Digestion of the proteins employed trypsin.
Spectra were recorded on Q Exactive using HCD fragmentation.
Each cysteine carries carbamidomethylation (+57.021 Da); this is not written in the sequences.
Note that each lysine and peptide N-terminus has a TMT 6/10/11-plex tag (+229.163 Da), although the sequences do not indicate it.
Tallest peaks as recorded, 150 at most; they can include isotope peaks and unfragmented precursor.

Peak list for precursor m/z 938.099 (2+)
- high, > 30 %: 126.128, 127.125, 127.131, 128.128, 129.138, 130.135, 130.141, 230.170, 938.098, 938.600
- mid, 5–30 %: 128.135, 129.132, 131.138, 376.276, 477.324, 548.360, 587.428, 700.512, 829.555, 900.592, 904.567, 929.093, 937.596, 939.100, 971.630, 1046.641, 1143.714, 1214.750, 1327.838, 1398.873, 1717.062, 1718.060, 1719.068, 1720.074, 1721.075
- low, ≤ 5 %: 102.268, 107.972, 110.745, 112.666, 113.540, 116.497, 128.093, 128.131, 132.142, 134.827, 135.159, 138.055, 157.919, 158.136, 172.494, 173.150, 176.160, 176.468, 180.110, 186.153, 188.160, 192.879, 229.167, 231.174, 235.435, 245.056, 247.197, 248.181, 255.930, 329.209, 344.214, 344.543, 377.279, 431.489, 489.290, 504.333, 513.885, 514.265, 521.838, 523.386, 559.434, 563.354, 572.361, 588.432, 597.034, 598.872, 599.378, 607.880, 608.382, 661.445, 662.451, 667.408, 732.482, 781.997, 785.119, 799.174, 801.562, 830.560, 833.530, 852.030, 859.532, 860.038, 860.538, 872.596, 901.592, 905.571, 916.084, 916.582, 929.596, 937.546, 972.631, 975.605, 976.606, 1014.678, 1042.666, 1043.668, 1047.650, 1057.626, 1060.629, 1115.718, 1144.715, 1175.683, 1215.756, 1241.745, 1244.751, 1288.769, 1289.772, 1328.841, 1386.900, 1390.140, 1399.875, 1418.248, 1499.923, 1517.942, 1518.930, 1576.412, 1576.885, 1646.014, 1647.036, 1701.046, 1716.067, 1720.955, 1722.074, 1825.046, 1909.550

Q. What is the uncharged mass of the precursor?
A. Mass (neutral) 1874.183 Da, computed as (m/z − 1.00728) × 2.

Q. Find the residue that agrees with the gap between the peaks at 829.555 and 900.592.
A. The gap equals 71.037 and corresponds to alanine (A), which has a residue mass of 71.037.

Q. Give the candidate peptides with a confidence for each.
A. KLEAAATALATK, very high, 99%

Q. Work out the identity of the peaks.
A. 376.28: y1+; 477.32: y2+; 548.36: y3+; 661.45: y4+; 732.48: y5+; 833.53: y6+; 904.57: y7+; 975.61: y8+; 1046.64: y9+; 1175.68: y10+; 1288.77: y11+; 587.43: b1+; 700.51: b2+; 829.56: b3+; 900.59: b4+; 971.63: b5+; 1042.67: b6+; 521.84: b6++; 1143.71: b7+; 572.36: b7++; 1214.75: b8+; 607.88: b8++; 1327.84: b9+; 1398.87: b10+; 1499.92: b11+; 563.35: b7-H2O++; 598.87: b8-H2O++; 559.43: a1+; 801.56: a3+; 872.60: a4+; 1014.68: a6+; 1115.72: a7+; 929.09: prec-H2O++; 938.10: prec++; 230.17: intact tag; 126.13: reporter; 127.13: reporter; 127.13: reporter; 128.13: reporter; 128.13: reporter; 128.14: reporter; 129.13: reporter; 129.14: reporter; 130.14: reporter; 130.14: reporter; 131.14: reporter; 132.14: reporter 13C; 231.17: intact tag 13C; 377.28: y1+ 13C; 588.43: b1+ 13C; 599.38: b8-H2O++ 13C; 608.38: b8++ 13C; 662.45: y4+ 13C; 830.56: b3+ 13C; 901.59: b4+ 13C; 905.57: y7+ 13C; 929.60: prec-H2O++ 13C; 938.60: prec++ 13C; 939.10: prec++ 13C2; 972.63: b5+ 13C; 976.61: y8+ 13C; 1043.67: b6+ 13C; 1047.65: y9+ 13C; 1144.72: b7+ 13C; 1215.76: b8+ 13C; 1289.77: y11+ 13C; 1328.84: b9+ 13C; 1399.88: b10+ 13C

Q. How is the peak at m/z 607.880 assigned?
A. m/z 607.880, ion b8++, the first 8 residues (KLEAAATA), charge 2+.

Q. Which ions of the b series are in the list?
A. b1, b2, b3, b4, b5, b6, b7, b8, b9, b10 and b11.